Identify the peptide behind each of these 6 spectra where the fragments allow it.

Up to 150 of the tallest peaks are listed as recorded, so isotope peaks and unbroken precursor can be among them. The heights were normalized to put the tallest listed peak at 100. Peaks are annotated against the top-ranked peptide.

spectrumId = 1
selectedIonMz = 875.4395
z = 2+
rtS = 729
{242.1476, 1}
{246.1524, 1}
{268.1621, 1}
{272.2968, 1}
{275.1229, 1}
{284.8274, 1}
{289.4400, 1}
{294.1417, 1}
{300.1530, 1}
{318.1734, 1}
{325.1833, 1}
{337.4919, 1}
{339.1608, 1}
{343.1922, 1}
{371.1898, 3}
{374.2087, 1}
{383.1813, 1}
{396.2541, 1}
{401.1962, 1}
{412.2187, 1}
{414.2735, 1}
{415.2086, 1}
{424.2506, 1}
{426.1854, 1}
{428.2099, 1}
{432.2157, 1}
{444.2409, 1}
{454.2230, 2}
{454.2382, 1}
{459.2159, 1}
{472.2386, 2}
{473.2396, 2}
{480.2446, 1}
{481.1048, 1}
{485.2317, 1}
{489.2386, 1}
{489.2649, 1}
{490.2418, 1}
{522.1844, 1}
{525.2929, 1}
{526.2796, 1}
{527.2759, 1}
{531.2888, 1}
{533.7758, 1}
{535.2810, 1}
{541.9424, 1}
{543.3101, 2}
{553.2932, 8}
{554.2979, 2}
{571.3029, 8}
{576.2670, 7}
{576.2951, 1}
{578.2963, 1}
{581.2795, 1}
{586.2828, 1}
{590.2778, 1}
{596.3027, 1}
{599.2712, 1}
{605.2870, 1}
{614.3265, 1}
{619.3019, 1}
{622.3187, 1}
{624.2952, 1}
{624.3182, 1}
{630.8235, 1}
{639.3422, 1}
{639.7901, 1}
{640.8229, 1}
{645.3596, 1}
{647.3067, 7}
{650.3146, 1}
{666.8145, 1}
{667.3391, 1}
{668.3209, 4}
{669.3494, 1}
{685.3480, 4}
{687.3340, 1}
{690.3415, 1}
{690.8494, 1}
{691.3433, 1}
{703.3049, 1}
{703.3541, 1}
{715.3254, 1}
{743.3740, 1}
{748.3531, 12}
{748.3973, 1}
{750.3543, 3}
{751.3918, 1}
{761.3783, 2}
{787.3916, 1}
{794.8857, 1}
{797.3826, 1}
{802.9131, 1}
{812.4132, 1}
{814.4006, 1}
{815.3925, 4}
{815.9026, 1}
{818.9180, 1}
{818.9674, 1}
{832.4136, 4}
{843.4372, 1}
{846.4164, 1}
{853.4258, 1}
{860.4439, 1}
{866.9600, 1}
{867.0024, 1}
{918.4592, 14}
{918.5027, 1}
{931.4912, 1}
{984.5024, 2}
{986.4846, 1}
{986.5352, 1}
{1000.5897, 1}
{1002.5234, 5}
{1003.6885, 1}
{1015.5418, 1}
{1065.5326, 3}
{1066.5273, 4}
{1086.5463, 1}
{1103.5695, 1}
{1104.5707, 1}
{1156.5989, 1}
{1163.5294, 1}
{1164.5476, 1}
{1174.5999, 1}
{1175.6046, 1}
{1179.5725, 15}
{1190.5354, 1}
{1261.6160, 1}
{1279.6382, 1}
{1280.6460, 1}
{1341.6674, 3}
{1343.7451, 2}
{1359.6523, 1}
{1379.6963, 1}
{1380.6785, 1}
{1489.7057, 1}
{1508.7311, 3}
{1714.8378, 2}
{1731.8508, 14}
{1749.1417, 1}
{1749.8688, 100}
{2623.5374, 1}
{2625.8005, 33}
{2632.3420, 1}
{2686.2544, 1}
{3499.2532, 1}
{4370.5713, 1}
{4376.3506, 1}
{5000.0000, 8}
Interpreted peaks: y9 at 1065.5326; y10 at 1179.5725; y12 at 1379.6963; y12++ at 690.3415; y13 at 1508.7311; b2 at 242.1476; b3 at 371.1898; b5 at 571.3029; b6 at 685.3480; y10-H2O++ at 581.2795; b5-H2O at 553.2932; b6-H2O at 667.3391; b6-NH3 at 668.3209; a3 at 343.1922; a5 at 543.3101; parent at 1749.8688; b5-H2O iso1 at 554.2979; y12++ iso1 at 690.8494; y9 iso1 at 1066.5273
Hits: {"QIQ[+0.9840]SLNKMCSNLLEK": "90%"}

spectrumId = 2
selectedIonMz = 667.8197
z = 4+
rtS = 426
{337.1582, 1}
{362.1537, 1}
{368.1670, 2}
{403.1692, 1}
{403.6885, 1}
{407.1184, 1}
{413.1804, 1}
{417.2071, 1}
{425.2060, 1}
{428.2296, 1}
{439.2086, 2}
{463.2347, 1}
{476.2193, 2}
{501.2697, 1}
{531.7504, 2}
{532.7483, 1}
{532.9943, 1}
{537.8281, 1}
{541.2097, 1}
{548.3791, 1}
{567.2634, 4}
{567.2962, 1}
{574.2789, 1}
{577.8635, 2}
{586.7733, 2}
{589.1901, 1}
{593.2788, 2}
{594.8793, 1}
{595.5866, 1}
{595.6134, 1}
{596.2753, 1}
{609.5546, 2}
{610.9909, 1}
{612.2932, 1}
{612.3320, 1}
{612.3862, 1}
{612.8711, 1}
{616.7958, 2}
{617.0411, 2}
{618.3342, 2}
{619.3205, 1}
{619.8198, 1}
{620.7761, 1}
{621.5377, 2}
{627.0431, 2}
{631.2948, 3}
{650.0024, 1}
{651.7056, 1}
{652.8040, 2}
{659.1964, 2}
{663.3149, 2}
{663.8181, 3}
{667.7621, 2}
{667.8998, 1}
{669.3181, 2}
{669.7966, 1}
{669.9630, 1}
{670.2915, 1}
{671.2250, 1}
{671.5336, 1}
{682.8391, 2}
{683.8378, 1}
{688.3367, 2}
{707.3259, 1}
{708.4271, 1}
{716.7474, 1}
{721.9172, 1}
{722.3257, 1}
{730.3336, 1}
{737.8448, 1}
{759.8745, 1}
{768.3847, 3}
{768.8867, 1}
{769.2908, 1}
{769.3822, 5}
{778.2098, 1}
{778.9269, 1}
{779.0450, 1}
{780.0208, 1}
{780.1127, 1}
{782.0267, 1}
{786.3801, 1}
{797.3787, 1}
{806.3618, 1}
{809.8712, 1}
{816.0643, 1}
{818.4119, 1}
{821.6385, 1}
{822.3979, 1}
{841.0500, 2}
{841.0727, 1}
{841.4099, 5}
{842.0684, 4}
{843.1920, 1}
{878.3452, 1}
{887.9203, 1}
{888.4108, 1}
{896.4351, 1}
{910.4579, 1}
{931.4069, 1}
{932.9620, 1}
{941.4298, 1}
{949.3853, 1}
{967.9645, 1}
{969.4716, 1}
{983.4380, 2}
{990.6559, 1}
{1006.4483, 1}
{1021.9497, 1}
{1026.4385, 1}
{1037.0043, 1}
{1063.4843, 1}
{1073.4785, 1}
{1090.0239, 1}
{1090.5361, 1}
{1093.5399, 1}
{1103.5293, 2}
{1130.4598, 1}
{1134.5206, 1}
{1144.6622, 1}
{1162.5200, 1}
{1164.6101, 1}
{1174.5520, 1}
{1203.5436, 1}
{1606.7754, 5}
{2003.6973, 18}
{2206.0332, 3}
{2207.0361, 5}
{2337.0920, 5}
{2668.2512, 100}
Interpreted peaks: y4 at 463.2347; y6 at 619.3205; y11 at 1164.6101; y12++ at 618.3342; y13++ at 682.8391; y15++ at 768.3847; y16 at 1606.7754; y18++ at 896.4351; y25++++ at 616.7958; y26+++ at 841.0727; b7++ at 368.1670; b8 at 806.3618; b8++ at 403.6885; b9++ at 439.2086; b11++ at 531.7504; b12++ at 567.2634; b14++ at 652.8040; b23 at 2206.0332; b23++ at 1103.5293; y15-NH3++ at 759.8745; y18-NH3++ at 887.9203; b13-H2O++ at 586.7733; parent-H2O++++ at 663.3149; parent at 2668.2512; y25++++ iso1 at 617.0411; y15++ iso1 at 768.8867; b23 iso1 at 2207.0361
Hits: {"FGQGAHHAAGQAGNEAGRFGQGVHHGL": "90%"}
Backbone bonds with an ion: 12 of 26 | Order taken from the database: Q3-H7, G10-Q11, G13-N14, G17-Q21, G22-V23, H24-L27

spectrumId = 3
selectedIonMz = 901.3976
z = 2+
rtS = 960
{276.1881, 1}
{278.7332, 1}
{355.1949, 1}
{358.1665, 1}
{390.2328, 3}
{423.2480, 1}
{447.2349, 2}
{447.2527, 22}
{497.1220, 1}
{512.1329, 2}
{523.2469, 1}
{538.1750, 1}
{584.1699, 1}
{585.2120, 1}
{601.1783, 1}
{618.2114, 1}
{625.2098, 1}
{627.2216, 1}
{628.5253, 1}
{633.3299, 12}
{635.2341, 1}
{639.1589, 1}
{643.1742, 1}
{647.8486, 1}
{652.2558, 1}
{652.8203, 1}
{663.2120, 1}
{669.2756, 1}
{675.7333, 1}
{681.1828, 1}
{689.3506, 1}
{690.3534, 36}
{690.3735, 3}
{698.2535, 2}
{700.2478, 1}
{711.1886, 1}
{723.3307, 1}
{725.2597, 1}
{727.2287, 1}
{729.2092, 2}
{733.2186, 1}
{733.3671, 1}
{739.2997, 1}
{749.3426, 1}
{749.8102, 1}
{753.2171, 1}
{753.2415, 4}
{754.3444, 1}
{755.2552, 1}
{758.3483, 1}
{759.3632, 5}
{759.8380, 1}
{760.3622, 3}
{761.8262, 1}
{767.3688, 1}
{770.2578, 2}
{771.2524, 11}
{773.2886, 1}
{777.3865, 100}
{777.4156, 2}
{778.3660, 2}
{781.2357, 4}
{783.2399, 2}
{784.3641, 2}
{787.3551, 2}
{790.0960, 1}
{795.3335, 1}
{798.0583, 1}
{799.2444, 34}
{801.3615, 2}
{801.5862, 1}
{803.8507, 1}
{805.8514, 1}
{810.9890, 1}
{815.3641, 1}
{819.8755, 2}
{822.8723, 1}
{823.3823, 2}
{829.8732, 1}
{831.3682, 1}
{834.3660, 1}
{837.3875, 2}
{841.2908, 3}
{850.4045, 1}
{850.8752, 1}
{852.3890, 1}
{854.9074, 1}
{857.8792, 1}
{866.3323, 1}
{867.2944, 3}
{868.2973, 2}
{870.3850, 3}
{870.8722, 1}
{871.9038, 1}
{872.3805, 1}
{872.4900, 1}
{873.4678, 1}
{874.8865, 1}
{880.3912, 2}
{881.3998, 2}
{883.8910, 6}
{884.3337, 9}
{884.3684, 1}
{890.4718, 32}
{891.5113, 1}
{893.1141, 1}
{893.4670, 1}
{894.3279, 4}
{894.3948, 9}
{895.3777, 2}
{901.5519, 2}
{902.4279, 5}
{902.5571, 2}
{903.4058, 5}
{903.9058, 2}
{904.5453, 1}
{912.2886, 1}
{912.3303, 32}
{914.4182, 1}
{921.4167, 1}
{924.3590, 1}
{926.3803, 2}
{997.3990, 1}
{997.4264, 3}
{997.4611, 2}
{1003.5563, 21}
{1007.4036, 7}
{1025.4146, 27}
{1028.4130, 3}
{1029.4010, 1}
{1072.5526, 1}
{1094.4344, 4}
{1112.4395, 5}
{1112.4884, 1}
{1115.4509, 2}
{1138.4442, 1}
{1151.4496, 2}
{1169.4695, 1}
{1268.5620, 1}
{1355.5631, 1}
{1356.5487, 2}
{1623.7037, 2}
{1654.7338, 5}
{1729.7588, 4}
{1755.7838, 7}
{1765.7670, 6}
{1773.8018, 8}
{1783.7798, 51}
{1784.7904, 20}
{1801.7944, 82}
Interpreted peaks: none
Hits: no reliable match

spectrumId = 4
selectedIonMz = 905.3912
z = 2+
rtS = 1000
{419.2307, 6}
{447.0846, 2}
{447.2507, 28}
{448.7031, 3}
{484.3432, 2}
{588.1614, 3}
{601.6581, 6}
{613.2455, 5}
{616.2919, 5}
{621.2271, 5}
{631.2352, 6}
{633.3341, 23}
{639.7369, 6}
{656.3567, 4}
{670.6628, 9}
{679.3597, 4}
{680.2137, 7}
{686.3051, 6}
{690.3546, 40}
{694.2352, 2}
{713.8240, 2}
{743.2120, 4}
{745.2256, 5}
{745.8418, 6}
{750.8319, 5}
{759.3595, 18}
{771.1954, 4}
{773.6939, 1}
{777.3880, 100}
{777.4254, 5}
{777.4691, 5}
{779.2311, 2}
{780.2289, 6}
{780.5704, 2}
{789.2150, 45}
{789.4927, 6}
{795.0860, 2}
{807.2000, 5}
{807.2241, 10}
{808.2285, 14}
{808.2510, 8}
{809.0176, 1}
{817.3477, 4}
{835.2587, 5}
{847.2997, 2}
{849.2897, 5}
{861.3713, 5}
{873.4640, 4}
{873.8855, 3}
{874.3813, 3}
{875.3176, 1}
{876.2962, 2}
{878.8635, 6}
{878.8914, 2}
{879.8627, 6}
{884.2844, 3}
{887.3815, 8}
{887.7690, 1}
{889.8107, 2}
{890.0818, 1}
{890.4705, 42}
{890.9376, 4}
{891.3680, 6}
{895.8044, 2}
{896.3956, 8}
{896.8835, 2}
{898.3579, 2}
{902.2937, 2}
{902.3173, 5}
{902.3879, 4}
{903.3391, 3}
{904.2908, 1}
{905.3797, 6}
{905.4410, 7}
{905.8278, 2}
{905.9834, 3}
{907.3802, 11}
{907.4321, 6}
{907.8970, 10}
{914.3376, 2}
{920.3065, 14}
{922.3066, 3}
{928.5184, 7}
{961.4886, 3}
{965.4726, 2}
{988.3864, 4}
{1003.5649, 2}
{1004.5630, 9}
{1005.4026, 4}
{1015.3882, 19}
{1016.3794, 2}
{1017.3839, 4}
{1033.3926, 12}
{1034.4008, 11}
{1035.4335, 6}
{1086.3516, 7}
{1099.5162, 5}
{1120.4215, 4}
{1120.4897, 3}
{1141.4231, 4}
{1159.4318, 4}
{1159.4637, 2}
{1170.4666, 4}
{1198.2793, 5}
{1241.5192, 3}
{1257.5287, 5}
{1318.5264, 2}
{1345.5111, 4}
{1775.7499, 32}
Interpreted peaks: none
Hits: unidentified

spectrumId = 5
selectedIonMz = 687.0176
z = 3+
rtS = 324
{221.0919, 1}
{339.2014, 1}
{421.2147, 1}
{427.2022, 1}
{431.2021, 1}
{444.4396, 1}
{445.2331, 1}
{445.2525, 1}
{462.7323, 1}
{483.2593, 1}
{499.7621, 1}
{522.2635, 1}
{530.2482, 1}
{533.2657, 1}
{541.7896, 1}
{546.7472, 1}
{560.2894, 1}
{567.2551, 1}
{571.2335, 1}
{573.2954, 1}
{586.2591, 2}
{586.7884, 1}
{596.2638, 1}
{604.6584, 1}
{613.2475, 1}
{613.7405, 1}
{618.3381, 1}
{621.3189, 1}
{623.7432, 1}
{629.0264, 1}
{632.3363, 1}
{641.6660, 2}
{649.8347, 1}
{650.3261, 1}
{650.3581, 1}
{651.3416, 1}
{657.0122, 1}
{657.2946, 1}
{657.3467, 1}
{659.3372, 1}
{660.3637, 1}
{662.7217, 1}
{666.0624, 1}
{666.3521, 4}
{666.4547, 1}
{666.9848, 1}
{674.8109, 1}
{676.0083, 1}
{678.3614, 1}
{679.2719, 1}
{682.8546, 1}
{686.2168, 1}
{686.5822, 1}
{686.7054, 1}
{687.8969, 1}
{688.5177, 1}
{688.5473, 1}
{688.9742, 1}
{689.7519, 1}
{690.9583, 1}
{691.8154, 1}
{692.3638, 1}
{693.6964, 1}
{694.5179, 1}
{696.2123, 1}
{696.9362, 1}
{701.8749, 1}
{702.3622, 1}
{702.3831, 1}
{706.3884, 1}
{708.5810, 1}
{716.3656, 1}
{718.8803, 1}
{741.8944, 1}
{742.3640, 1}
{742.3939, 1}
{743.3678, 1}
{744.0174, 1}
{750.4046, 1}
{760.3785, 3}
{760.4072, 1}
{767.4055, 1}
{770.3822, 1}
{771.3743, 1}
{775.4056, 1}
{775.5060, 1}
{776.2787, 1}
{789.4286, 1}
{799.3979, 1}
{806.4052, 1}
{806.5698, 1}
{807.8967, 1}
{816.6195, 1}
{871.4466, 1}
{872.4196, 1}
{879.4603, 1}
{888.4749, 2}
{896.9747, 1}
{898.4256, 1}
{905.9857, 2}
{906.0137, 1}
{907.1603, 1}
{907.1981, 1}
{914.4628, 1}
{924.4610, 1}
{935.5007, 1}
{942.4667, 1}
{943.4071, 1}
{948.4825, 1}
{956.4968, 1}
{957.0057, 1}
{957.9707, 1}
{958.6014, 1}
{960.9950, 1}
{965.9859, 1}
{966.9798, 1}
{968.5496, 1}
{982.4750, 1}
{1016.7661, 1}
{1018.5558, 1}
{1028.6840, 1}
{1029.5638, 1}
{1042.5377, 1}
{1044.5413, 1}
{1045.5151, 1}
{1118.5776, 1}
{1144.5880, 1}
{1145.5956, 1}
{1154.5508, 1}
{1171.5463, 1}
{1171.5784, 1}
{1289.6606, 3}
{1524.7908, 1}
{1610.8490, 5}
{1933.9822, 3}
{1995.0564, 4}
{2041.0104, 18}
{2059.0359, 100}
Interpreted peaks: y5 at 445.2331; y7 at 659.3372; y8 at 760.3785; y9 at 888.4749; y13 at 1289.6606; y14++ at 701.8749; y16 at 1610.8490; y18++ at 905.9857; y19++ at 956.4968; b5 at 586.2591; b6 at 657.2946; b7 at 770.3822; b9 at 942.4667; b10++ at 522.2635; b11 at 1171.5784; b12++ at 650.3261; b14++ at 750.4046; b15++ at 807.8967; y8-H2O at 742.3640; y9-NH3 at 871.4466; y10-H2O++ at 499.7621; y18-H2O++ at 896.9747; b7-CH4SO at 706.3884; b9-H2O at 924.4610; b9-H2O++ at 462.7323; b11-NH3 at 1154.5508; b15-NH3++ at 799.3979; a2 at 221.0919; parent at 2059.0359; y14++ iso1 at 702.3831; y8-H2O iso1 at 743.3678; y19++ iso1 at 957.0057
Hits: {"M[+15.9949]TTVHAITATQKTVDGPSGK": "90%"}
Backbone bonds with an ion: 13 of 19 | Order taken from the database: T3-V4, T8-A9, G16-K20

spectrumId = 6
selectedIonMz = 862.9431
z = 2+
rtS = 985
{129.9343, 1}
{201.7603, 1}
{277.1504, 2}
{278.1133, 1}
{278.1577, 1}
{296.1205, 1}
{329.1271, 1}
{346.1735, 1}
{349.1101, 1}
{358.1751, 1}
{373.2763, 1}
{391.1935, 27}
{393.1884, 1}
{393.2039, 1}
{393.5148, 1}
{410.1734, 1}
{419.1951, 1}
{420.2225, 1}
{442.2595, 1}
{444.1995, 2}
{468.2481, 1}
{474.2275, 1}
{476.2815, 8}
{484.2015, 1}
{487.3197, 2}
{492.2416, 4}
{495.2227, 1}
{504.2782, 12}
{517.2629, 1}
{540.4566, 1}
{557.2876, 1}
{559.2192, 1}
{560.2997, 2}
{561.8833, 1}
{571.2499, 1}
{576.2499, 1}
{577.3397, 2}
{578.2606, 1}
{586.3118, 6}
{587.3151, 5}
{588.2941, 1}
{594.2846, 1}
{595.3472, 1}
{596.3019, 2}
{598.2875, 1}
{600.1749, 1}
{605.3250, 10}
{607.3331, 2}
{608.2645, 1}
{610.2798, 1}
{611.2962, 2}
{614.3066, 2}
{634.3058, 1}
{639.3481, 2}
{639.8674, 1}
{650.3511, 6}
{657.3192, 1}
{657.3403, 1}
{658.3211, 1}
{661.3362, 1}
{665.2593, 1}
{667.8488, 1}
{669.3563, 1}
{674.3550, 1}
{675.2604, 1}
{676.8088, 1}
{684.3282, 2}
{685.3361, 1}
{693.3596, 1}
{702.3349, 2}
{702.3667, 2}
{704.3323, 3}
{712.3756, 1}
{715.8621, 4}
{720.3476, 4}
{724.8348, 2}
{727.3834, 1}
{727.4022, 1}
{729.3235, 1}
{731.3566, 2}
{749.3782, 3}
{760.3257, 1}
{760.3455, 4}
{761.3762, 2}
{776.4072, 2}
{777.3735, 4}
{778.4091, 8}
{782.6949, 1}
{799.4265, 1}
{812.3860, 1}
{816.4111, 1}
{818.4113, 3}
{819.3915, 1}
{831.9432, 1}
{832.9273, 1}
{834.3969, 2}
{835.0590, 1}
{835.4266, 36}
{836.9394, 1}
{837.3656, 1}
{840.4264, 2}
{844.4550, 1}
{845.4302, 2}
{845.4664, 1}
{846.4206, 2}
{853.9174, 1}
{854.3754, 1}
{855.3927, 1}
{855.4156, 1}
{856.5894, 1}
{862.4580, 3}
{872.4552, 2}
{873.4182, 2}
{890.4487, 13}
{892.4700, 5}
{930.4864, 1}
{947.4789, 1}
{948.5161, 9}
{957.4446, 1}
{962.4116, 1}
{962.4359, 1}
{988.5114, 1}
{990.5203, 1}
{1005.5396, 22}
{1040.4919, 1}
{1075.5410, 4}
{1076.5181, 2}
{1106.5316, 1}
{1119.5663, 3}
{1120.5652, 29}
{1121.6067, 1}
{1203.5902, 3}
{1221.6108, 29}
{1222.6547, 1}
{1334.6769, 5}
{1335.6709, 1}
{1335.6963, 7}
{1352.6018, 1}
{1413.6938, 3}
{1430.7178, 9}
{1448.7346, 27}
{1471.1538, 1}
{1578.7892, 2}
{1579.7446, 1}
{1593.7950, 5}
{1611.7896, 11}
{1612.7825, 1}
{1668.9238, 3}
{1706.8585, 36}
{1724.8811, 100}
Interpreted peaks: none
Hits: unidentified

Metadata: The sample is from Homo sapiens. Proteins were cut into peptides with trypsin. Acquisition: CID on timsTOF Pro.